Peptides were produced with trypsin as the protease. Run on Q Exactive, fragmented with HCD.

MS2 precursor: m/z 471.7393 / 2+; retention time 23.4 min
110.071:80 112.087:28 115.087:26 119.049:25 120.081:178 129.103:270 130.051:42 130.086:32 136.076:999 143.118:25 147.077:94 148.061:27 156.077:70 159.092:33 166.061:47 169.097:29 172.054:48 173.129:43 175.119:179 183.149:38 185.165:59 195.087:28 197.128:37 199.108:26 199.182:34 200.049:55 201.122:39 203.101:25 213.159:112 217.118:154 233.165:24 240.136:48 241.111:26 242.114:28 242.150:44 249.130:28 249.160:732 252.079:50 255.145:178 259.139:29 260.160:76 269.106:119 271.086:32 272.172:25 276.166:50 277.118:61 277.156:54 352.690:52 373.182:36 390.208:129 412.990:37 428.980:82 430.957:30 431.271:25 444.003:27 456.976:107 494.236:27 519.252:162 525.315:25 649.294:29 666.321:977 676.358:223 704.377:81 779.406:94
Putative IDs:
#1 YIFENTR, probability 99%
Mass error: +3.6 ppm | Explained intensity: 56% | Bond coverage: 6 of 6 | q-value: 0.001
Labelled peaks: 175.119 -> y1 | 276.166 -> y2 | 390.208 -> y3 | 519.252 -> y4 | 666.321 -> y5 | 779.406 -> y6 | 277.156 -> b2 | 373.182 -> y3-NH3 | 649.294 -> b5-H2O | 249.160 -> a2 | 277.118 -> int. FE | 112.087 -> imm R-NH3 | 120.081 -> imm F | 136.076 -> imm Y